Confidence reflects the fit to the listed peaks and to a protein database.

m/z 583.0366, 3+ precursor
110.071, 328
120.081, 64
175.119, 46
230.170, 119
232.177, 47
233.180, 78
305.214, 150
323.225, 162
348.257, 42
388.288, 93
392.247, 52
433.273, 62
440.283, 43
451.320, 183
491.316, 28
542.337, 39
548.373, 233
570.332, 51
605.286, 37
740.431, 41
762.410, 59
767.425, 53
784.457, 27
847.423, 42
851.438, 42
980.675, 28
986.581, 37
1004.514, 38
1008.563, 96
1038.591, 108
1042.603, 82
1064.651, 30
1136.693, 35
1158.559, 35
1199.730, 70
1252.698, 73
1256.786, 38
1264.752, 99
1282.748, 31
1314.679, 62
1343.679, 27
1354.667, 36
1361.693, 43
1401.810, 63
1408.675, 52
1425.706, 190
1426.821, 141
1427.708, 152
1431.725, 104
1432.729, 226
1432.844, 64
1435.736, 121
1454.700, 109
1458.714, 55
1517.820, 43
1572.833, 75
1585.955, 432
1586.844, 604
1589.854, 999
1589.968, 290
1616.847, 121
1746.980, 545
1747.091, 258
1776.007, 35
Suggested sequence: [TMTpro]-SVFEK[TMTpro]PK[TMTpro]
Match probability: 0.90
Next best: none found
Modified residues: a TMTpro tag on the N-terminus, a TMTpro tag on K5 and a TMTpro tag on K7
Elemental formula: C63[13C]21H138N12[15N]6O20
Protein: T-cell immunomodulatory protein (Itfg1, Q8R4E1)
Protein positions: 246-252
Measured neutral mass: 1746.088 Da
Order not fixed by the main ion series: F3-E4
Ions assigned: y1 = 451.320 | y2 = 548.373 | y3 = 980.675 | y5 = 1256.786 | b1 = 392.247 | b2 = 491.316 | b4 = 767.425 | b5 = 1199.730 | parent = 1747.091 | imm. F = 120.081 | tag ion = 305.214

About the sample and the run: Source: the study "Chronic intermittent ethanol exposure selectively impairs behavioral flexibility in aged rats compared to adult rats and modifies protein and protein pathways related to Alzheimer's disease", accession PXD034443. The sample analysed here came from Rattus norvegicus. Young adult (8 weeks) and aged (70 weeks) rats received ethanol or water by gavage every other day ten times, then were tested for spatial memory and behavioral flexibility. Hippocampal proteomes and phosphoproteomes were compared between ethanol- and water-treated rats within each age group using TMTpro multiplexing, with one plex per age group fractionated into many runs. Conditions of this sample: material: hippocampus; time: aged (70 weeks old at start); tmt mix: ethanol gavage and water gavage rats; fraction: 19. Digest: trypsin. The measurements were made on Q Exactive HF.